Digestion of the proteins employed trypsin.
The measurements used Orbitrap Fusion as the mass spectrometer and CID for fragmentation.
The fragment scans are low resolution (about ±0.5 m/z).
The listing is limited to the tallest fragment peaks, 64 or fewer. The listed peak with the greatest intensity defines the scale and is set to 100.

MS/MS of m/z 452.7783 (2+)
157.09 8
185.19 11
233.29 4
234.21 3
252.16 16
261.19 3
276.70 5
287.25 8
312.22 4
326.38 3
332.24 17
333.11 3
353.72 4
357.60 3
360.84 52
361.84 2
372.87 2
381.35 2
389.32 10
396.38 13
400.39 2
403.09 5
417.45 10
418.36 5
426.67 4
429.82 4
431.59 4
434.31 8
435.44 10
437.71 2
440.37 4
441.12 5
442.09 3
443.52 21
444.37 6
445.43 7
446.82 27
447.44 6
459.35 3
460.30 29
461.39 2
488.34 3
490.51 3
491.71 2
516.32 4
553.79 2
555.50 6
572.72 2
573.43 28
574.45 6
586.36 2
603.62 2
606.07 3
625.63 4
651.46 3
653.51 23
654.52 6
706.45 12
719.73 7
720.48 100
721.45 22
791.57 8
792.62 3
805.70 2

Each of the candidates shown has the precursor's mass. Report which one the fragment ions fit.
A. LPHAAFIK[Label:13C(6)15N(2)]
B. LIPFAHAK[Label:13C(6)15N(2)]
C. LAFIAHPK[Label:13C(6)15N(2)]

C, which is LAFIAHPK[Label:13C(6)15N(2)].

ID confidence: firm
Explained peaks:
157.09,a2
185.19,b2
252.16,y2
332.24,b3
360.84,y6²⁺
389.32,y3
396.38,y7²⁺
445.43,b4
460.30,y4
461.39,y4 13C
488.34,a5
516.32,b5
573.43,y5
574.45,y5 13C
653.51,b6
654.52,b6 13C
720.48,y6
721.45,y6 13C
791.57,y7
792.62,y7 13C